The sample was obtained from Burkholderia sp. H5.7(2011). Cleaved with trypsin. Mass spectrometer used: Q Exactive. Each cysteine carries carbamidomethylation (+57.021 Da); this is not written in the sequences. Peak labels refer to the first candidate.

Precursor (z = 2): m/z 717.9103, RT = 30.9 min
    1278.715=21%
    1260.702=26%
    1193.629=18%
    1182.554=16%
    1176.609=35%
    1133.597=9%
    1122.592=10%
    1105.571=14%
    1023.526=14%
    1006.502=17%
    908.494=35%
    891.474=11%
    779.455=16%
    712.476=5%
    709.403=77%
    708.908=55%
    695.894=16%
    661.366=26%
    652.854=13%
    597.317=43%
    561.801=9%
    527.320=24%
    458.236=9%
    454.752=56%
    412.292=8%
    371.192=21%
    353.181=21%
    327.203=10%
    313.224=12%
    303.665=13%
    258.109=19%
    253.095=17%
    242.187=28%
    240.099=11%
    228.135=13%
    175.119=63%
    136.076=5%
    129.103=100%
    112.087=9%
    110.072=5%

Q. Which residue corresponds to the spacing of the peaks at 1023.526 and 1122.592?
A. The interval measures 99.066 and matches valine (V), residue mass 99.068.

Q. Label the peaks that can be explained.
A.
mz,ion
175.119,y1 +R
779.455,y6
908.494,y7 +E
454.752,y7(2+)
1023.526,y8 +D
1122.592,y9 +V
561.801,y9(2+)
1193.629,y10 +A
597.317,y10(2+)
661.366,y11(2+) +K
242.187,b2 +LK
313.224,b3 +A
412.292,b4 +V
527.320,b5 +D
1260.702,b11
891.474,y7-NH3
1006.502,y8-NH3
1105.571,y9-NH3
1176.609,y10-NH3
652.854,y11-NH3(2+)
708.908,parent-H2O(2+)
112.087,imm. R-NH3

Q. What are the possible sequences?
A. LKAVDETLSFRR, 99%

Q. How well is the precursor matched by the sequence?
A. Theory gives m/z 717.9068; the error is then +4.9 ppm.

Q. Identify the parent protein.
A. Succinate dehydrogenase iron-sulfur subunit (sdhB, A0A2S8IG54, Burkholderia cepacia), residues 41 to 52; the same sequence is also encoded elsewhere (other genes: 1).

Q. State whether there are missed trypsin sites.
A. Missed cleavage count: 2; located after K2 and R11.

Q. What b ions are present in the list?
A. b2, b3, b4, b5 and b11.